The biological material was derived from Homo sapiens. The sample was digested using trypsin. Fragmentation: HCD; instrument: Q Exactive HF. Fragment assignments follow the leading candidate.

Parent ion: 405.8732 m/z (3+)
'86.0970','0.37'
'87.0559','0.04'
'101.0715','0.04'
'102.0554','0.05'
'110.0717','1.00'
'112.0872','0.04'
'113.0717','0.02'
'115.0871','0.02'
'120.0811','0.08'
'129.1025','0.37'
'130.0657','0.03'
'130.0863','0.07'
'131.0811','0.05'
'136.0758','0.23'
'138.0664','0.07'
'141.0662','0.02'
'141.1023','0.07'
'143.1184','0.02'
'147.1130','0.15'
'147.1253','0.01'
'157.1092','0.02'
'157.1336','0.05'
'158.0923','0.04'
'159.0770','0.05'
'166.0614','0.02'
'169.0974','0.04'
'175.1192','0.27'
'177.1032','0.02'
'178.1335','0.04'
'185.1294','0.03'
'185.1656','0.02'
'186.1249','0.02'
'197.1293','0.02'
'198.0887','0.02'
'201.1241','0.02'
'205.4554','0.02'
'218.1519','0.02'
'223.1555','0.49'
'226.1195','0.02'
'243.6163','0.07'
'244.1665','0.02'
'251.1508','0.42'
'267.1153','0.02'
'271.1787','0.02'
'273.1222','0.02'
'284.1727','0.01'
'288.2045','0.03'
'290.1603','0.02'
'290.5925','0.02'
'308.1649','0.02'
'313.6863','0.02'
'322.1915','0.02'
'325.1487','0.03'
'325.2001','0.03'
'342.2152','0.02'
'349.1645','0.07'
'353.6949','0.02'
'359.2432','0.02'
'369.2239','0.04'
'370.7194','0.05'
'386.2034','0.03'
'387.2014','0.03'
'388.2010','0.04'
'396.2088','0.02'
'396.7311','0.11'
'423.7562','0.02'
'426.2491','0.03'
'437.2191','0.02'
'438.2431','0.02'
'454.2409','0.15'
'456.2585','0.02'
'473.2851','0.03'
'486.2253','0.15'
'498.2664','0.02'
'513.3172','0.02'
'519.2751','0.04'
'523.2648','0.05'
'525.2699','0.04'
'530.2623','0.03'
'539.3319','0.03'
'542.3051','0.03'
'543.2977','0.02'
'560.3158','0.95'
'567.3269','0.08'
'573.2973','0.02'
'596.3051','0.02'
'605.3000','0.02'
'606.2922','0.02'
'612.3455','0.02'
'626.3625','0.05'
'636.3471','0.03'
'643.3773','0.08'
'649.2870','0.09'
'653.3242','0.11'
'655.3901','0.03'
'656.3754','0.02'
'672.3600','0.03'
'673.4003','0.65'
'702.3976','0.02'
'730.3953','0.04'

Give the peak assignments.
175.1192 y1 +R
349.1645 y2 +C(pam)
486.2253 y3 +H
243.6163 y3^2
649.2870 y4 +Y
325.1487 y4^2
530.2623 y8^2
325.2001 b3 +RPA
454.2409 b4 +E
567.3269 b5 +I
730.3953 b6 +Y
157.1092 y1-18
158.0923 y1-17
437.2191 b4-17
426.2491 a4
539.3319 a5
702.3976 a6
86.0970 immonium L/I
102.0554 immonium E
110.0717 immonium H
112.0872 immonium R-17
136.0758 immonium Y

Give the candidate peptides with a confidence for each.
RPAEIYHC(pam)R (fairly confident, 90%)

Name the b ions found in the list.
b3, b4, b5 and b6.

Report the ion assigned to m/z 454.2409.
The signal at m/z 454.2409 is annotated b4: the first 4 residues (RPAE), charge 1+.

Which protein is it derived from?
Large ribosomal subunit protein uL22m (MRPL22, Q9NWU5), residues 63 to 71.